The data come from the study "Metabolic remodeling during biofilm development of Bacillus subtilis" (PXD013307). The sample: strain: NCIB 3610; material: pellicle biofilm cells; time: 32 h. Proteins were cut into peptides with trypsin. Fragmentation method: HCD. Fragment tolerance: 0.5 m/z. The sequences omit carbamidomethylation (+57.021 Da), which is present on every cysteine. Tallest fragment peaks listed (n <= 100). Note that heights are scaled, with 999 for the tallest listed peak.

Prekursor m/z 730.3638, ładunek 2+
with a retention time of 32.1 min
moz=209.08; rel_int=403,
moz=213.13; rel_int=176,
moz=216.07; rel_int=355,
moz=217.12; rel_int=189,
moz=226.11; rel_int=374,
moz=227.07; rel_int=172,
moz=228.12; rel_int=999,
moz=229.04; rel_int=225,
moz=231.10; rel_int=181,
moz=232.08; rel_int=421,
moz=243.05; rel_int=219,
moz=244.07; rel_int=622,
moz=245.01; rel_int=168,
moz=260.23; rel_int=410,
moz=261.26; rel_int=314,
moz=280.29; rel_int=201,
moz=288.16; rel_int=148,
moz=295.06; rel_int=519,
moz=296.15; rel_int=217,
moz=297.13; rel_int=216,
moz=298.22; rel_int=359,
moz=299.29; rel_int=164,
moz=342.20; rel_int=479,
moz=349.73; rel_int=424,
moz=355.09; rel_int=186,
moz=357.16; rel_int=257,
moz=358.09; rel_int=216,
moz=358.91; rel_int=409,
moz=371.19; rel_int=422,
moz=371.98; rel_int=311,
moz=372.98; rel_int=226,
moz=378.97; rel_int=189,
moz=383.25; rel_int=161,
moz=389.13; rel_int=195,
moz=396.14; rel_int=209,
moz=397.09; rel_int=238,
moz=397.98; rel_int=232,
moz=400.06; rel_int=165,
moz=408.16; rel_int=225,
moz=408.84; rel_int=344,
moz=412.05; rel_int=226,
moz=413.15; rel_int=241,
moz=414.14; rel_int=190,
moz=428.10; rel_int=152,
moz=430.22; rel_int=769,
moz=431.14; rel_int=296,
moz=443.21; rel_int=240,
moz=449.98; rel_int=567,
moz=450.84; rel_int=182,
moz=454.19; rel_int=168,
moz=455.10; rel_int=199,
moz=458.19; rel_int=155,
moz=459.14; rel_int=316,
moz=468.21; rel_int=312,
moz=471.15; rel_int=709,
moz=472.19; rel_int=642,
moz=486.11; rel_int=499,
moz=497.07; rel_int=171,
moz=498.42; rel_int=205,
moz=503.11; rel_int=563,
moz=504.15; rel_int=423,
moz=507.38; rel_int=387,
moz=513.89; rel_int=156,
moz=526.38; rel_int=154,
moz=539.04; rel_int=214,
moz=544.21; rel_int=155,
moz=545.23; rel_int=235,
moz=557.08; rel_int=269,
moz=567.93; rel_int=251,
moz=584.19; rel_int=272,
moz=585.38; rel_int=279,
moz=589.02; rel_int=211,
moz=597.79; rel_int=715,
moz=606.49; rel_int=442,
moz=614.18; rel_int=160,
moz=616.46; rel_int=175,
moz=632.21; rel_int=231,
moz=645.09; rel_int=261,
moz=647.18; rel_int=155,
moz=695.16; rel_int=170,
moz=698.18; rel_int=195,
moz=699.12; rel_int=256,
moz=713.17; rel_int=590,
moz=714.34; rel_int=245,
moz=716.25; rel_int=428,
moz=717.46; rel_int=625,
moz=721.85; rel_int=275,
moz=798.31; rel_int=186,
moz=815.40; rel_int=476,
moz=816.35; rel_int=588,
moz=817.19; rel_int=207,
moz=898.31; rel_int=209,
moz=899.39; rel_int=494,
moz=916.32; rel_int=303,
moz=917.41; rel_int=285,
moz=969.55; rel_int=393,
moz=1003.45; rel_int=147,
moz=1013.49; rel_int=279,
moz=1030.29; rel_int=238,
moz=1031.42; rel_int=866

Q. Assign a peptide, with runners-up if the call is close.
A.
  HATSFTAVTNPTVN (confidence 0.99)

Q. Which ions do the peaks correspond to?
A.
209.08	b2
232.08	y2
397.09	b4
413.15	y4-NH3
430.22	y4
431.14	y4 M+1
544.21	y5 or b5
716.25	b7
815.40	y8
916.32	y9 or b9
1013.49	b10-NH3

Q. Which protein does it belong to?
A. Glutamine synthetase (glnA, P12425), residues 281 to 294.